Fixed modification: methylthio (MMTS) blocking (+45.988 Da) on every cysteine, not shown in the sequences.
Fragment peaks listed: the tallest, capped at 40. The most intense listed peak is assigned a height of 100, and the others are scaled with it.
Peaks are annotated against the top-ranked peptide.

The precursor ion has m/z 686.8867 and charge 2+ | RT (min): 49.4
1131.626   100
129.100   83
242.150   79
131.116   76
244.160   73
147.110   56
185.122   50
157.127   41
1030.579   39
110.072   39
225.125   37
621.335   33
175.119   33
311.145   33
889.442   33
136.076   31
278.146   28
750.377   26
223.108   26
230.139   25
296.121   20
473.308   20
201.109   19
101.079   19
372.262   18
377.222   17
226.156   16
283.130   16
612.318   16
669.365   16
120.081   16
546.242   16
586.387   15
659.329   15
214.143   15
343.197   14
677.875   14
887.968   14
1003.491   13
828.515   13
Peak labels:
  372.26 y3 +KPK
  473.31 y4 +T
  586.39 y5 +L
  828.52 y7 +EL
  1030.58 y9 +SD
  1131.63 y10 +T
  242.15 b2 +LQ
  343.20 b3 +T
  226.16 y2-H2O
  621.34 y11-H2O(2+)
  225.13 b2-NH3
Top hit: LQTSDELLTKPK
Reliability: near certain
Modified residues: none; Molecular formula: C60H105N15O21; Mass error: -1.5 ppm; Explained intensity: 31%; Cleavages seen: 6 of 11; Source protein: RAD50-interacting protein 1 (RINT1, A0A8V0Y5Z6); Taxon: Gallus gallus

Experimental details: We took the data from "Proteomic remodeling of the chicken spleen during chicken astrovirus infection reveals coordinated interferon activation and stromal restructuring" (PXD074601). In terms of species, the sample is from Gallus gallus. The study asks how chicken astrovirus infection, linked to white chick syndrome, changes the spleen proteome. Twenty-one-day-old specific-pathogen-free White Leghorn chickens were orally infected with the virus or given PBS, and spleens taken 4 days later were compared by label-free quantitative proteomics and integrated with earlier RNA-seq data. Sample conditions: strain: specific-pathogen-free White Leghorn; material: spleen; time: 4 days post-infection. The proteins underwent trypsin digestion. Run on Q Exactive.